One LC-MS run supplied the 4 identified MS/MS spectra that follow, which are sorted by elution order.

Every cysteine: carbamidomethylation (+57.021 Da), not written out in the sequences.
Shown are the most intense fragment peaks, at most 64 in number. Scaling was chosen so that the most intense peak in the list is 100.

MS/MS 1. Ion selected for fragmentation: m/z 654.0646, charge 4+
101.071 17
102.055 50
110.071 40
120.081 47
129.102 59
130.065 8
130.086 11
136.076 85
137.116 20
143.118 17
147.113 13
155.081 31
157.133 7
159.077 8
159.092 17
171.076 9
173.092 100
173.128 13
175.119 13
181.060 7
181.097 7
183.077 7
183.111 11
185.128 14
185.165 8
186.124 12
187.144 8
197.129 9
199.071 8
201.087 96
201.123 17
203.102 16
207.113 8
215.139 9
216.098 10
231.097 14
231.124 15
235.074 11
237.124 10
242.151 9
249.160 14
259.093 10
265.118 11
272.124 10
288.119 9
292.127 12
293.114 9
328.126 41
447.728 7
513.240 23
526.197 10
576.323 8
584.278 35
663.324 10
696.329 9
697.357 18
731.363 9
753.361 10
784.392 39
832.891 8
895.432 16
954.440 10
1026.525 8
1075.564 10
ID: AEAESM(ox)YQIKYEELQSLAGKHGD
ID confidence: good
From protein: Keratin, type II cytoskeletal 8 (KRT8, P05787); Location: 276-298; Neutral mass: 2612.229 Da
Interpreted peaks: 101.07 = Imm-Q; 102.06 = Imm-E; 110.07 = Imm-H; 136.08 = Imm-Y; 157.13 = LA-CO internal; 173.09 = a(2)+; 173.13 = SL-CO internal; 183.08 = b(2)-H2O+; 183.11 = SL-H2O internal; 185.13 = LA internal; 186.12 = GK internal; 201.09 = b(2)+; 201.12 = SL internal; 216.10 = QS internal; 231.10 = EE-CO internal; 235.07 = SM(ox) internal; 242.15 = QI internal; 259.09 = EE internal; 265.12 = YE-CO internal; 272.12 = b(3)+; 288.12 = AES internal; 292.13 = YQ internal; 293.11 = YE internal; 328.13 = y(3)+; 447.73 = y(9)-H2O++; 513.24 = y(5)+; 526.20 = SM(ox)YQ internal; 584.28 = y(6)+; 697.36 = y(7)+; 784.39 = y(8)+; 895.43 = y(9)-NH3+

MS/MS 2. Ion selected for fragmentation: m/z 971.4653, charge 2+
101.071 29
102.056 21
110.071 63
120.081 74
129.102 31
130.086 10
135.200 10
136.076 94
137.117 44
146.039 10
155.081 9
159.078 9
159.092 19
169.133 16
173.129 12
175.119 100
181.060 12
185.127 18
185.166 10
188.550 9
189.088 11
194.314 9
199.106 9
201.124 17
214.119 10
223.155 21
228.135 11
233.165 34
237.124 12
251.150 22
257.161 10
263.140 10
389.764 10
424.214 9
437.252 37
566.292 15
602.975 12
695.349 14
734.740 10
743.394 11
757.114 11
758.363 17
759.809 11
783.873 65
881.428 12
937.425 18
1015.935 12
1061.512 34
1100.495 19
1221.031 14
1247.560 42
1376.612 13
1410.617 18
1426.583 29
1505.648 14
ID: FLDRYFYNQEEYVR
ID confidence: firm
Neutral mass: 1940.916 Da
Interpreted peaks: 101.07 = Imm-Q; 102.06 = Imm-E; 120.08 = Imm-F; 136.08 = Imm-Y; 175.12 = y(1)+; 233.17 = a(2)+; 257.16 = y(2)-NH3+; 263.14 = YV internal; 437.25 = y(3)+; 566.29 = y(4)+; 695.35 = b(5)+; 783.87 = y(11)++; 937.43 = y(7)+; 1100.50 = y(8)+; 1247.56 = b(9)+; 1376.61 = b(10)+; 1410.62 = y(10)+; 1505.65 = b(11)+

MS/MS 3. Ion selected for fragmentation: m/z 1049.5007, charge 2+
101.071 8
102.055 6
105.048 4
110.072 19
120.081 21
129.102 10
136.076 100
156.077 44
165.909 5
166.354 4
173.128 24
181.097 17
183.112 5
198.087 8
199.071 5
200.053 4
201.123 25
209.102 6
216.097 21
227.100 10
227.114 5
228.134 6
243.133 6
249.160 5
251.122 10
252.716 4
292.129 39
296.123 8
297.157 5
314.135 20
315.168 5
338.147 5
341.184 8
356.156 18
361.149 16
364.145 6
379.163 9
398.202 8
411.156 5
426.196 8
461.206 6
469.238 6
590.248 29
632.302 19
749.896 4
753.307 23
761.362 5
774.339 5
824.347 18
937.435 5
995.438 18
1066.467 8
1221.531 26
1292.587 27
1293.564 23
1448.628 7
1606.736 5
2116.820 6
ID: SLYQSAGVAPESFEYIEAH
ID confidence: firm
From protein: Fatty acid synthase (FASN, P49327); Location: 275-293; Neutral mass: 2096.987 Da
Interpreted peaks: 101.07 = Imm-Q; 102.06 = Imm-E; 110.07 = Imm-H; 120.08 = Imm-F; 136.08 = Imm-Y; 156.08 = y(1)+; 173.13 = a(2)+; 183.11 = b(2)-H2O+; 198.09 = QS-H2O internal; 201.12 = b(2)+; 209.10 = y(2)-H2O+; 216.10 = QS internal; 227.10 = PE internal; 227.11 = y(2)+; 228.13 = AGV internal; 243.13 = IE internal; 292.13 = YQ internal; 296.12 = PES-H2O internal; 314.14 = PES internal; 315.17 = SAGV internal; 338.15 = y(3)-H2O+; 356.16 = y(3)+; 361.15 = YQS-H2O internal; 379.16 = YQS internal; 461.21 = PESF internal; 469.24 = y(4)+; 590.25 = PESFE internal; 632.30 = y(5)+; 753.31 = PESFEY internal; 995.44 = y(8)+; 1221.53 = y(10)+; 1292.59 = y(11)+; 1606.74 = y(15)+

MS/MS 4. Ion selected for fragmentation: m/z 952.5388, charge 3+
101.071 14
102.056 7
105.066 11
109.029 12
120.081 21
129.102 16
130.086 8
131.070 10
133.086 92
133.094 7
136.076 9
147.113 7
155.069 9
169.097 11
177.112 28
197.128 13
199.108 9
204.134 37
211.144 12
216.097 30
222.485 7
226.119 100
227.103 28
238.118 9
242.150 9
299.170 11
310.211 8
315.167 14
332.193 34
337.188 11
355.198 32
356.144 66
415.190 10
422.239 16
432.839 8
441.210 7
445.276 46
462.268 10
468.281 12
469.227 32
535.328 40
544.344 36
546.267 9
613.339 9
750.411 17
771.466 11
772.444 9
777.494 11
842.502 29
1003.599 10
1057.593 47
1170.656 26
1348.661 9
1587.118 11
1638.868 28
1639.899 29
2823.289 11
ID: SQPQPVIPASVIPEELISQAQVVLQGK
ID confidence: good
From protein: E3 ubiquitin-protein ligase UBR5 (UBR5, O95071); Location: 174-200; Neutral mass: 2854.595 Da
Interpreted peaks: 101.07 = Imm-Q; 102.06 = Imm-E; 129.10 = y(1)-H2O+; 130.09 = y(1)-NH3+; 147.11 = y(1)+; 204.13 = y(2)+; 216.10 = b(2)+; 299.17 = AQV internal; 310.21 = PVI internal; 315.17 = y(3)-NH3+; 332.19 = y(3)+; 355.20 = PASV internal; 356.14 = PEE internal; 415.19 = SQAQ internal; 422.24 = PQPV internal; 441.21 = b(4)+; 445.28 = y(4)+; 468.28 = PASVI internal; 469.23 = IPEE internal; 544.34 = y(5)+; 750.41 = b(7)+; 771.47 = y(7)+; 842.50 = y(8)+; 1057.59 = y(10)+

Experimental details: The biological source of the sample is Homo sapiens. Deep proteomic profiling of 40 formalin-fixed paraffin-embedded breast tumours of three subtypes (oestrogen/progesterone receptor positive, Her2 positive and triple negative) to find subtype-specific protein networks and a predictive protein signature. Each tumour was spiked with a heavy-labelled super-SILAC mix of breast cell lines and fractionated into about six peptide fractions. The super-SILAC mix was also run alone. Sample details: material: breast tumour tissue (FFPE) spiked with super-SILAC mix. The fragments were produced by HCD.